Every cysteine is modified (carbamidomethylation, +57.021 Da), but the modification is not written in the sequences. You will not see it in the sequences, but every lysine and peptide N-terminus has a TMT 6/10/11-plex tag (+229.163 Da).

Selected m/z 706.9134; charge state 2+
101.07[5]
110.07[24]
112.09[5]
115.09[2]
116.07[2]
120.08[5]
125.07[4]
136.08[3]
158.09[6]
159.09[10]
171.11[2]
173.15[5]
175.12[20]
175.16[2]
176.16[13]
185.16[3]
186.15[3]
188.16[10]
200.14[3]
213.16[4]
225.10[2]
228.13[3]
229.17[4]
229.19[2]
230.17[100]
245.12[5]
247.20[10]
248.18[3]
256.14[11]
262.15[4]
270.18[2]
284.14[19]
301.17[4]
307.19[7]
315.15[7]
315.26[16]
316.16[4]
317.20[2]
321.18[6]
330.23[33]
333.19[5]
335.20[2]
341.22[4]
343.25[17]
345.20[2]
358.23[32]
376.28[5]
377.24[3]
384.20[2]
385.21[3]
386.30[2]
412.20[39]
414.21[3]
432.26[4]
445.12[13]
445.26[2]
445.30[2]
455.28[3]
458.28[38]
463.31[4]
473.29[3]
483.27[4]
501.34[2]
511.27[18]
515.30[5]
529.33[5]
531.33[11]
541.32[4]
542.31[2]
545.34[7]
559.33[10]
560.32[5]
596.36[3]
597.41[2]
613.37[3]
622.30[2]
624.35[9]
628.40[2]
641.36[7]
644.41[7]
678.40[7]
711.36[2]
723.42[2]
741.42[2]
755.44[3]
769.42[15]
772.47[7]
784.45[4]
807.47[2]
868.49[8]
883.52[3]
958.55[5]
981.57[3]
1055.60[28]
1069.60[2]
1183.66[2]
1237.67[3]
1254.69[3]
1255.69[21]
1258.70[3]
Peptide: QPWQVLVASR
Certainty: confident
Competing matches: none
Elemental formula: C62[13C]4H106N17[15N]O16; Calculated mass: 1411.8139 Da; Bonds covered: 9 of 9; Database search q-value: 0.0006; Species: Homo sapiens; Measured neutral mass: 1411.812 Da
Fragment annotation: 230.17 is cleaved tag; 412.20 is int. PWQ; 330.23 is a1; 358.23 is b1; 1055.60 is y9; 175.12 is y1; 511.27 is int. PWQV; 769.42 is b4; 159.09 is imm. W; 624.35 is int. PWQVL; 868.49 is b5; 644.41 is y6; 772.47 is y7; 641.36 is b3; 545.34 is y5; 158.09 is y1-NH3; 245.12 is y2-NH3; 101.07 is imm. Q; 112.09 is imm. R-NH3; 333.19 is y3; 958.55 is y8; 316.16 is y3-NH3; 341.22 is int. QVL; 262.15 is y2; 432.26 is y4; 414.21 is int. WQV; 981.57 is b6; 613.37 is a3; 455.28 is b2; 755.44 is y7-NH3; 723.42 is int. PWQVLV; 741.42 is a4

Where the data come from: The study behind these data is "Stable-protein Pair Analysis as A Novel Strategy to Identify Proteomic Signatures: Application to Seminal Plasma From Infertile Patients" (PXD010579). Source organism: Homo sapiens. Cell-free seminal plasma; reduction with TCEP, alkylation with IAA, acetone precipitation, trypsin digestion; TMT 10-plex labelling, C18 clean-up; nano-LC C18 320 min gradient on LTQ-Orbitrap Velos, positive mode, top-50 HCD MS2. Experimental condition: material: seminal plasma. Digestion was done with trypsin. The instrument in this experiment was LTQ Orbitrap Velos; ions were fragmented by HCD.